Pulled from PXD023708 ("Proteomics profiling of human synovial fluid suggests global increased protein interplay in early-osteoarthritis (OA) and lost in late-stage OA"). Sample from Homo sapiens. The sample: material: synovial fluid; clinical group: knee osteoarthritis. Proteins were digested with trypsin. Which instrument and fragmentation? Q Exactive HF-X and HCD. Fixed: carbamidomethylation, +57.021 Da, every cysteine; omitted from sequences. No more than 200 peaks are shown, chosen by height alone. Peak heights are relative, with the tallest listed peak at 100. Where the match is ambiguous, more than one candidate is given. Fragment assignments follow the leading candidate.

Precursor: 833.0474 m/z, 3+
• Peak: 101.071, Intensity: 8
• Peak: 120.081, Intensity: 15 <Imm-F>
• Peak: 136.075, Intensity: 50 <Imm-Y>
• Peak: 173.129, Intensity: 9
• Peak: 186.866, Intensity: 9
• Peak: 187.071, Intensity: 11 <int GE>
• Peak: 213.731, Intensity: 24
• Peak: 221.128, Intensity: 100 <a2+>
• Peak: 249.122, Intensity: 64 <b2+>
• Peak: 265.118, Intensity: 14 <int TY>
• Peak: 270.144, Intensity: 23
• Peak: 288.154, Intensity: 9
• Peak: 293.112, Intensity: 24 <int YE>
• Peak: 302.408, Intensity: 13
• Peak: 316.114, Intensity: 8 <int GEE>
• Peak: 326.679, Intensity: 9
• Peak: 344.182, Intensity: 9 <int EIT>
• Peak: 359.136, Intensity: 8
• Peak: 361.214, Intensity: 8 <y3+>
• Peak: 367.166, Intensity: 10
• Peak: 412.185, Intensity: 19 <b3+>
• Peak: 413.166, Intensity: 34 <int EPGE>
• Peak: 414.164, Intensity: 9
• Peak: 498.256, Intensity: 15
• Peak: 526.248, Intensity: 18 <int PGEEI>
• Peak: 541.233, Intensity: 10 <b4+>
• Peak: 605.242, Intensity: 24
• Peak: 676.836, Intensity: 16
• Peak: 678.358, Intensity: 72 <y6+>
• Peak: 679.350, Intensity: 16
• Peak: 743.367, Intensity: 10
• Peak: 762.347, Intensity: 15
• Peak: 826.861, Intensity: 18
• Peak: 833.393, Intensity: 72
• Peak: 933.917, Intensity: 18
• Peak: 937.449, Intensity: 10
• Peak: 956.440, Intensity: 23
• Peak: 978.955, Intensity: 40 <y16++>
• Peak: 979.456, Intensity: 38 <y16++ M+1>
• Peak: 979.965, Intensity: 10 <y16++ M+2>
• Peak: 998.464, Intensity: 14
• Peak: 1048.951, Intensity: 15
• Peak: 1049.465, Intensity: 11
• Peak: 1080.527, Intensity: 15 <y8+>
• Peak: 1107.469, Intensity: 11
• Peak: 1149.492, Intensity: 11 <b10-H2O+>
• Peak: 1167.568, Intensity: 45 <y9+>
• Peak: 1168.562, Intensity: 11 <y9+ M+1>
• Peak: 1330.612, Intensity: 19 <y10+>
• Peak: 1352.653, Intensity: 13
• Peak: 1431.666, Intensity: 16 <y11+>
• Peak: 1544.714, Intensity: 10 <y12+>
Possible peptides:
#1 TFYEPGEEITYSCK[+114.0317]PGYVSR | very likely, 85%
Elemental formula: C112H161N25O38S; Calculated monoisotopic mass: 2496.1155 Da; Mass error: +1.9 ppm; Cleavages seen: 10 of 19; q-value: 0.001; Source protein: Beta-2-glycoprotein 1 (APOH, P02749); Residues: 39-58; Neutral mass: 2496.120 Da; Stretches of unproven order: T1-F2, P5-E8, C13-K14, P15-Y17, V18-R20